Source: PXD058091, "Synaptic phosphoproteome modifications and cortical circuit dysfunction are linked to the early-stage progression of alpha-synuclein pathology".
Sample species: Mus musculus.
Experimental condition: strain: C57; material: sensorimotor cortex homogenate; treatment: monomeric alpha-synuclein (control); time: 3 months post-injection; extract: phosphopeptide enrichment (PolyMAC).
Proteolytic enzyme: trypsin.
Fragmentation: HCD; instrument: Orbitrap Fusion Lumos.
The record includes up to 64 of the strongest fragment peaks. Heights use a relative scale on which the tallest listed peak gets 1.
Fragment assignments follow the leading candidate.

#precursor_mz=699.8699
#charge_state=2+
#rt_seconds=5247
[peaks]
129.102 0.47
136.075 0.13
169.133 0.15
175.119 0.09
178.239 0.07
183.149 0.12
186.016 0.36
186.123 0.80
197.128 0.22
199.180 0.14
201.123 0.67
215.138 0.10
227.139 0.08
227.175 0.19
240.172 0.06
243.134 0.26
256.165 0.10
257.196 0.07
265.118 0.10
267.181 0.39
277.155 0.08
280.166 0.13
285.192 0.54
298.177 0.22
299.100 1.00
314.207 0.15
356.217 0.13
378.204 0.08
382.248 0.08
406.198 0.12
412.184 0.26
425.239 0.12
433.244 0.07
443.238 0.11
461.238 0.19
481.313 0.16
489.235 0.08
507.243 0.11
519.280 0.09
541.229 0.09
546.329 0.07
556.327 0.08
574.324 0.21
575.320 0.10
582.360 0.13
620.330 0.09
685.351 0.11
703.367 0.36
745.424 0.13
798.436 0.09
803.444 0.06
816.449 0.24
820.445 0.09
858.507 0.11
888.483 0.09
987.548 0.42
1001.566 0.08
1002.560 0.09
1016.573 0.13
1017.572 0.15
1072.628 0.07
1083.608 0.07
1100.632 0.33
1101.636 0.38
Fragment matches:
186.016 → y1 +S(+79.97)
299.100 → y2 +L
412.184 → y3 +L
541.229 → y4 +E
186.123 → b2 +GK
285.192 → b3 +V
382.248 → b4 +P
481.313 → b5 +V
582.360 → b6 +T
745.424 → b7 +Y
858.507 → b8 +L
987.548 → b9 +E
1100.632 → b10 +L
201.123 → y2-98
314.207 → y3-98
820.445 → y7-98
1016.573 → y9-98
267.181 → b3-18
1083.608 → b10-17
257.196 → a3
169.133 → VP-28 internal
197.128 → VP internal
199.180 → LL-28 internal
215.138 → LE-28 internal
227.175 → LL internal
243.134 → LE internal
265.118 → TY internal
277.155 → YL internal
280.166 → PVT-18 internal
298.177 → PVT internal
356.217 → LEL internal
378.204 → TYL internal
406.198 → YLE internal
461.238 → PVTY internal
507.243 → TYLE internal
519.280 → YLEL internal
574.324 → PVTYL internal
703.367 → PVTYLE internal
136.075 → Y immonium
1017.572 → y9-98 13C
1101.636 → b10 13C
Proposed peptide: GKVPVTYLELLS(+79.97)
Probability correct: 99%
PTMs: phosphorylation on S12 | Calculated monoisotopic mass: 1397.7207 Da | Bonds covered: 10 of 11 | Protein match: Endophilin-B2 (Sh3glb2, Q8R3V5) | Residues: 389-400 | Taxon: Mus musculus